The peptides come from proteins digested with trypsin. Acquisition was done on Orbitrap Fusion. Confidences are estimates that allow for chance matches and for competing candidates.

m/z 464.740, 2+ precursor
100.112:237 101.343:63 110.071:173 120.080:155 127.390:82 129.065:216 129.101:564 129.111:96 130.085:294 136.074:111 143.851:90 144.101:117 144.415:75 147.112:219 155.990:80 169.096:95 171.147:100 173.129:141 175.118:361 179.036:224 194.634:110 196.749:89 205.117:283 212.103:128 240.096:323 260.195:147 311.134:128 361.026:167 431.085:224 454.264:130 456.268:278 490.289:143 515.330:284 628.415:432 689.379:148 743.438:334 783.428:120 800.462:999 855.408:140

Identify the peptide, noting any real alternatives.
[Gln->pyro-Glu]-QQAQETLK
How sure: high, 98%

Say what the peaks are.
[(147.112, "y_1+"), (260.195, "y_2+"), (490.289, "y_4+"), (689.379, "y_6+"), (240.096, "b_2+"), (311.134, "b_3+"), (129.101, "y_1-H2O+"), (130.085, "y_1-NH3+"), (212.103, "a_2+")]

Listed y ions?
y1, y2, y4 and y6.

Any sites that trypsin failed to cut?
None were missed.